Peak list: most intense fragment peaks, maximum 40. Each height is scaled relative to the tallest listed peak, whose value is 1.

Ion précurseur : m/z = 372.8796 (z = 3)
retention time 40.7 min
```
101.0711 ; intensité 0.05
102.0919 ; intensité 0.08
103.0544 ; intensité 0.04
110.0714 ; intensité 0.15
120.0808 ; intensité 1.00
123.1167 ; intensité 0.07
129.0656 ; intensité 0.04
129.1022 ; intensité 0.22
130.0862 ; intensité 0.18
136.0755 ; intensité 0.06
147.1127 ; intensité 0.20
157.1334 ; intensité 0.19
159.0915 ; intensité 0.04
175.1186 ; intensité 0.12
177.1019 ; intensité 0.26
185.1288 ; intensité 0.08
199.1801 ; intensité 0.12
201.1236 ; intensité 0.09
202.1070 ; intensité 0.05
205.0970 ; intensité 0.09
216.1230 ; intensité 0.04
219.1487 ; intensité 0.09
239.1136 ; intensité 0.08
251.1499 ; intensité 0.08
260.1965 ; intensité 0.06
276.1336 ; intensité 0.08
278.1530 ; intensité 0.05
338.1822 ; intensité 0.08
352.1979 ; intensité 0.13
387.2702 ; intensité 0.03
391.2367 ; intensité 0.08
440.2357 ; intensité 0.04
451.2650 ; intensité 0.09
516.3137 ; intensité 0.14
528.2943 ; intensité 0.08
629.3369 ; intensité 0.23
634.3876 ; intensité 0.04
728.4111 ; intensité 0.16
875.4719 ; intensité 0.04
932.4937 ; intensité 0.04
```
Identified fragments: y1 +K = 147.1127 | y2 +M = 278.1530 | y3 +L = 391.2367 | y4 +H = 528.2943 | y5 +T = 629.3369 | y6 +V = 728.4111 | y7 +F = 875.4719 | y8 +G = 932.4937 | b2 +IA = 185.1288 | y1-H2O = 129.1022 | y1-NH3 = 130.0862 | a2 = 157.1334 | internal AG-CO = 101.0711 | internal AG = 129.0656 | internal GF-CO = 177.1019 | internal VT = 201.1236 | internal GF = 205.0970 | internal TH = 239.1136 | internal HL = 251.1499 | internal AGF = 276.1336 | internal VTH = 338.1822 | internal THL = 352.1979 | internal VTHL = 451.2650 | imm. H = 110.0714 | imm. F = 120.0808
First choice: IAGFVTHLMK
Certainty: near certain, 99%
PTMs: none
Theoretical neutral mass: 1115.6161 Da
Intensity explained: 79%
Cleavages seen: 8 of 9
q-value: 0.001

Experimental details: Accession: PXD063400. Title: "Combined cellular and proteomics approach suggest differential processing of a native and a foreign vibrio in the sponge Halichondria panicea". Recorded for this sample: organism: Halichondria panicea; material: dissociated sponge cells. Protease used: trypsin. The instrument in this experiment was Q Exactive Plus; ions were fragmented by HCD.